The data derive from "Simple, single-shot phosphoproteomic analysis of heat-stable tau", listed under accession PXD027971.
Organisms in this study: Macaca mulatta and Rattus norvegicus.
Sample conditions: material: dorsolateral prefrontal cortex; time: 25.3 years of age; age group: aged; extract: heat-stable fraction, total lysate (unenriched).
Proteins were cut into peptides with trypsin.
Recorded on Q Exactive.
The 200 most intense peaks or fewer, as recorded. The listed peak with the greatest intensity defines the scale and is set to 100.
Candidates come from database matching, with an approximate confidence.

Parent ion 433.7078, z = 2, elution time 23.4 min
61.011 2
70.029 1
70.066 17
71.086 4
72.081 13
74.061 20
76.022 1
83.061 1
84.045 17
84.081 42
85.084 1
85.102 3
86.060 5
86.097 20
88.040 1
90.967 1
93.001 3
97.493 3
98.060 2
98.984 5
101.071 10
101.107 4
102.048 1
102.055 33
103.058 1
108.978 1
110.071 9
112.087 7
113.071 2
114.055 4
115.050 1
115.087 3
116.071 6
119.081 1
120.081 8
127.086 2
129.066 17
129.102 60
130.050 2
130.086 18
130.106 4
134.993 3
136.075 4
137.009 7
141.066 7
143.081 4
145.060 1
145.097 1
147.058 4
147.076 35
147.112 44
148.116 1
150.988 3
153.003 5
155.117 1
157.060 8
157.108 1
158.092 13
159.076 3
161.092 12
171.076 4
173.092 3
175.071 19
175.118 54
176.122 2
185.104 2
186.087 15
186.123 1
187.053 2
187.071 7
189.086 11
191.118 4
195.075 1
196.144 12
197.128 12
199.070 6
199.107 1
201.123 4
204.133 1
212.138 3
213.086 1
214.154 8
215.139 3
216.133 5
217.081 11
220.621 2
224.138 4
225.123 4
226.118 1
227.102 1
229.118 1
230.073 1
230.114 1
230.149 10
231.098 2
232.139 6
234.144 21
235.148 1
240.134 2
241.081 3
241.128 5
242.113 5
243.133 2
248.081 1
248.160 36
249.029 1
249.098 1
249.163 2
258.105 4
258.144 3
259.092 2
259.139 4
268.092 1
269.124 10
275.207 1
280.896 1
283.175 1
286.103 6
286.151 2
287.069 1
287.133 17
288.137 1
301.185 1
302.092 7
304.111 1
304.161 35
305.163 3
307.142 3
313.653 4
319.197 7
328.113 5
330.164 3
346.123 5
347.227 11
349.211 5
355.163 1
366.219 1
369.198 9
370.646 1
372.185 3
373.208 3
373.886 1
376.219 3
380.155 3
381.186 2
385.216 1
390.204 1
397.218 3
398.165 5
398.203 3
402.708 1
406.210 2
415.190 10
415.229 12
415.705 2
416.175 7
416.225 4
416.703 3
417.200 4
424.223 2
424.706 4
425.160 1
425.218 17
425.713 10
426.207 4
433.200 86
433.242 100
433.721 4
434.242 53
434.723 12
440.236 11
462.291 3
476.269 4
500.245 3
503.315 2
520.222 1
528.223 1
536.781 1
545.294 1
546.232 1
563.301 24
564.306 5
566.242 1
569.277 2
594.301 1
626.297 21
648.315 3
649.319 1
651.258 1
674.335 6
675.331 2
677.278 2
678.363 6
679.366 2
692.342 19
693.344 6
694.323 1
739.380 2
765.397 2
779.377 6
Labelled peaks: E-H2O immonium 84.045; K-NH3 immonium 84.081; K-NH3 immonium isotope 85.084; L/I immonium 86.097; K immonium 101.107; E immonium 102.055; E immonium isotope 103.058; y1-H2O 129.102; y1-NH3 130.086; y1-H2O isotope 130.106; a2 147.076; y1 147.112; y1 isotope 148.116; b2-H2O 157.060; b2 175.071; y2-H2O 216.133; y2 234.144; y2 isotope 235.148; b3-H2O 286.103; b3 304.111; internal ESE-H2O 328.113; internal SEL 330.164; internal ESE 346.123; y3 347.227; y7-H2O^2 381.186; prec-H2O^2 424.706; y4 476.269; y5-H2O 545.294; y5 563.301; y5 isotope 564.306; y6-H2O 674.335; y6 692.342; y6 isotope 693.344; y7 779.377
Ranked matches:
#1 SSESELSK: very strong
Modifications: none; Chemical formula: C34H59N9O17; Theoretical neutral mass: 865.4029 Da; Precursor mass error: -2.1 ppm; Backbone bonds with an ion: 7 of 7; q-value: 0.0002; Protein match: Centrosomal protein of 170 kDa (CEP170, H9G2K0); Protein positions: 125-132; Species: Macaca mulatta; Observed mass: 865.401 Da; Stretches of unproven order: none
Probably mixed in: QLGEAHGR, 2+, precursor 434.22. Ions: y1 175.118; y2 232.139; y3 369.198; y4 440.236; y5 569.277; y6 626.297; y7 739.380